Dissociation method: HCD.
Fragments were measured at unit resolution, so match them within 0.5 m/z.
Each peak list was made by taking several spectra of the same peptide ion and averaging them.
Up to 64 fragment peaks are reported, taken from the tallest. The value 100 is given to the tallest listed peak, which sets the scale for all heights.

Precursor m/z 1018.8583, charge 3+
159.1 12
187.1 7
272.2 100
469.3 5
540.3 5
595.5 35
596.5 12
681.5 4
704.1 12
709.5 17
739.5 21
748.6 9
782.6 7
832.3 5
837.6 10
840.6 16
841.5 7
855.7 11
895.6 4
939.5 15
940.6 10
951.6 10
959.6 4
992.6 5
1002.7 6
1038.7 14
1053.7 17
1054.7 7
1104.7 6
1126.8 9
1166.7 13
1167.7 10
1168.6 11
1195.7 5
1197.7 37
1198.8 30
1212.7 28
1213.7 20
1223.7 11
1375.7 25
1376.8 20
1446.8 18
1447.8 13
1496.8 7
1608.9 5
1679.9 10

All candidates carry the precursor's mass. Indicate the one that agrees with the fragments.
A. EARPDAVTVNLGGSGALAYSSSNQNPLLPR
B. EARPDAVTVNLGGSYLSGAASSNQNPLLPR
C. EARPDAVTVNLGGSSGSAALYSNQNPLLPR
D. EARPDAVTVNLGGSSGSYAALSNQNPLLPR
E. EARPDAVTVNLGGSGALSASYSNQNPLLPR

Candidate A. b and y ions with a match: 18 for A, 12 for B, 12 for C, 12 for D and 15 for E.

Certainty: firm
Assignments:
y2+: 272.2
y5+: 595.5
y5+ isotope: 596.5
b15-H2O++: 704.1
y6+: 709.5
b7+ or b16-H2O++: 739.5
b16++: 748.6
y7+: 837.6
b8+ or b18++: 840.6
b9+: 939.5
b9+ isotope: 940.6
y8+: 951.6
y20-H2O++: 992.6
y9+: 1038.7
b10+: 1053.7
b10+ isotope: 1054.7
b11+: 1166.7
b11+ isotope: 1167.7
y11+: 1212.7
y11+ isotope: 1213.7
b12+: 1223.7
y12+: 1375.7
y12+ isotope: 1376.8
y13+: 1446.8
y13+ isotope: 1447.8
b17+: 1608.9
b18+: 1679.9